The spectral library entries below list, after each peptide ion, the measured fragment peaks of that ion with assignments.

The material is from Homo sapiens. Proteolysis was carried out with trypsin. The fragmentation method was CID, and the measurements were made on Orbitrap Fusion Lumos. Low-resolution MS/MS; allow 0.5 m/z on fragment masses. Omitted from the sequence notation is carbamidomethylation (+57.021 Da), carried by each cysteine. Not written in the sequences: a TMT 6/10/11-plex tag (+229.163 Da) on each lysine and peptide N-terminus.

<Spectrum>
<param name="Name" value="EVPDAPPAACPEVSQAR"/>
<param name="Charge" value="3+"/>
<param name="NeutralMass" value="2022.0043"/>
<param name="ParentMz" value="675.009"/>
<MZ>337.16 376.22 393.77 419.89 458.19 459.17 461.23 468.23 473.65 474.34 486.27 490.34 494.79 497.13 503.85 509.25 530.34 539.35 547.95 560.28 573.93 593.48 610.20 611.29 619.40 621.05 629.27 631.39 636.80 641.89 642.97 644.30 648.91 652.76 654.10 657.22 658.33 662.90 666.18 668.94 685.96 689.34 710.92 723.42 740.42 741.37 742.38 767.59 781.93 783.33 786.40 787.39 838.42 925.05 946.47 947.41 1006.55 1017.44 1077.58 1078.69 1185.53 1186.50 1237.57 1238.52</MZ>
<ab>3 3 16 9 6 10 14 6 11 5 3 4 6 8 21 4 3 51 11 8 5 8 3 5 23 3 3 3 3 100 6 6 14 3 3 17 3 7 7 3 7 3 5 3 4 79 12 3 14 3 46 10 4 5 25 6 5 8 10 4 9 4 10 4</ab>
<label>"" "" "y7++" "b6++" "b2" "" "y4" "" "y8++" "" "" "" "b8-H2O++" "" "b8++" "y9++" "" "b9++" "" "y5" "" "y11++" "" "" "b10++" "" "" "" "" "y12++" "" "" "" "" "" "" "" "" "" "" "" "y6" "" "" "" "b5" "b5 isotope" "" "b13++" "y15++" "y7" "y7 isotope" "b6" "b16++" "y8" "y8 isotope" "b8" "y9" "b9" "b9 isotope" "y11" "y11 isotope" "b10" "b10 isotope"</label>
</Spectrum>
ID confidence: 0.99